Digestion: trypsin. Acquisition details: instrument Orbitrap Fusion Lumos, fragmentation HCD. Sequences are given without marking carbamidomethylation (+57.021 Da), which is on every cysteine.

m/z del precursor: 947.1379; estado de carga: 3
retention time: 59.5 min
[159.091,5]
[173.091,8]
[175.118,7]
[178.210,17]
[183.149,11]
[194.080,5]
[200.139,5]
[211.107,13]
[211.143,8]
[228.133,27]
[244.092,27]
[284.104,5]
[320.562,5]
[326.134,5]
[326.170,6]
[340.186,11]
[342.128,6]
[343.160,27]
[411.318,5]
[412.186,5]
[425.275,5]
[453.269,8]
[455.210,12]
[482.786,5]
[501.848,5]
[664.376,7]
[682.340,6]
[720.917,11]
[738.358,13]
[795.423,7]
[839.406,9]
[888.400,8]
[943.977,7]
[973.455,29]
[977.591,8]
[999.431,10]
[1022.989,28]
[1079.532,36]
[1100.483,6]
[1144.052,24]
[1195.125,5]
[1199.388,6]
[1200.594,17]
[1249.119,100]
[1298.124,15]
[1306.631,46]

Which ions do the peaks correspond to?
y1 +R 175.118, y6 738.358, y7 +T 839.406, y8 +C 999.431, y9 +T 1100.483, y15^2+ 888.400, y17^2+ +GL 973.455, y18^2+ +V 1022.989, y19^2+ +I 1079.532, y20^2+ +E 1144.052, y21^2+ +L 1200.594, y22^2+ +P 1249.119, y23^2+ +D 1306.631, b2 +VQ 228.133, b3 +D 343.160, b6 +PLE 682.340, b7 +I 795.423, y23-NH3^2+ 1298.124, b2-NH3 211.107, b3-NH3 326.134, a2 200.139, internal-PL-CO 183.149, internal-PL 211.143, internal-QD 244.092, internal-DPL 326.170, internal-PLE 340.186, internal-PLEI 453.269, internal-DPLE 455.210

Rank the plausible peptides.
1. VQDPLEIVGLRDTTTTTCTGVEMFR (99%)

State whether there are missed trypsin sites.
The enzyme failed to cut after R11, giving a count of 1.

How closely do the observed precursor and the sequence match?
With a calculated m/z of 947.1370, the error comes to +0.9 ppm.